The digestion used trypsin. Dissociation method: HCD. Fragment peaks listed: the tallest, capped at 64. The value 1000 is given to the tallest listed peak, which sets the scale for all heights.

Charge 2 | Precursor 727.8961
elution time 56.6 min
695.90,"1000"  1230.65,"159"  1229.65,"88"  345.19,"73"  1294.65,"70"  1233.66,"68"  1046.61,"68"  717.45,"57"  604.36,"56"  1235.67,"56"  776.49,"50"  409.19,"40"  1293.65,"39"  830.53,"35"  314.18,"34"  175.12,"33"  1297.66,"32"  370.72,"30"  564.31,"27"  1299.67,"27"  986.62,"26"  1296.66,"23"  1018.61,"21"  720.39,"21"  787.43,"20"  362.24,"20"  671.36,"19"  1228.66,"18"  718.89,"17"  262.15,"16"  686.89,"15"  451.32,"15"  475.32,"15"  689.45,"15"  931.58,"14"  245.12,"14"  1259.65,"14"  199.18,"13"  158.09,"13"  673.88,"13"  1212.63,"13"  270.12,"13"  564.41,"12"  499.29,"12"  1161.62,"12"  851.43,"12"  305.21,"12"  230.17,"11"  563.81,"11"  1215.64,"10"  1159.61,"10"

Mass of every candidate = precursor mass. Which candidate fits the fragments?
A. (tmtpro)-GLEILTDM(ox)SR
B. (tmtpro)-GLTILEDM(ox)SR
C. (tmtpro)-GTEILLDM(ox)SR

Candidate A. Counting the matched b and y ions gives 11 for A, 8 for B and 6 for C.

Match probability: 99%
Annotation:
158.09 y1-NH3
175.12 y1
245.12 y2-NH3
262.15 y2
305.21 tag ion
345.19 y3-CH4SO
362.24 b1
409.19 y3
475.32 b2
604.36 b3
689.45 a4
695.90 precursor-CH4SO^2
717.45 b4
718.89 precursor-H2O^2
787.43 y7-CH4SO
830.53 b5
851.43 y7
931.58 b6
1018.61 a7
1046.61 b7